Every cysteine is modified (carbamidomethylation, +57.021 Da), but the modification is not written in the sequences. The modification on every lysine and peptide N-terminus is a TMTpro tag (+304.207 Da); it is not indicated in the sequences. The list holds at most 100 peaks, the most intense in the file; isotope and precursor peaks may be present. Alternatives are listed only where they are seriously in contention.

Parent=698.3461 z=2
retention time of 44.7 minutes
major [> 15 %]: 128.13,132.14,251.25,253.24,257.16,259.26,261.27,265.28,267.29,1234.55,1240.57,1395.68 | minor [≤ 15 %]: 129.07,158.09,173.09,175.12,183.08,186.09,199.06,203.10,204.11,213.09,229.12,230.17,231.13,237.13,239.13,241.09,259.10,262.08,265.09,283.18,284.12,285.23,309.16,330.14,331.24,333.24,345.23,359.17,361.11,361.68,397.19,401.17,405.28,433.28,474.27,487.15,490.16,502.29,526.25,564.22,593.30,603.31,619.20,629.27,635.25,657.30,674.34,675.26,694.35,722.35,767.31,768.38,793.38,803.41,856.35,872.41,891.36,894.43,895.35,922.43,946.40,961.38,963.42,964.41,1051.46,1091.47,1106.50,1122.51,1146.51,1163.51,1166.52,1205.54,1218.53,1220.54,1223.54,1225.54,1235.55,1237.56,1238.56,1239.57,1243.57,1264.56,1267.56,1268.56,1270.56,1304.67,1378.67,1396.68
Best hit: QCEAEEAVR
Probability: 99%
Error: -0.6 ppm; Share of listed intensity explained: 38%; Cleavages seen: 8 of 8; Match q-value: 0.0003; Neutral mass: 1394.678 Da
Peak assignments:
175.12 y1
345.23 y3
474.27 y4
603.31 y5
674.34 y6
963.42 y8
433.28 b1
593.30 b2
722.35 b3
793.38 b4
922.43 b5
1051.46 b6
1122.51 b7
158.09 y1-NH3
257.16 y2-NH3
229.12 y4-NH3++
946.40 y8-NH3
405.28 a1
694.35 a3
894.43 a5
1395.68 parent
128.13 reporter ion
132.14 reporter ion
1396.68 parent iso1

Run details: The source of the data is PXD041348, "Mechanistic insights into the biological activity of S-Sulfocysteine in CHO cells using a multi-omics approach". In terms of species, the sample is from Cricetulus griseus. The sample: run type: fraction series; strain: CHO-K1 GS; material: cells; extract: tryptic peptides, high pH reversed-phase fraction; fraction: fraction 1. Digest: trypsin. The experiment used timsTOF Pro as its mass spectrometer.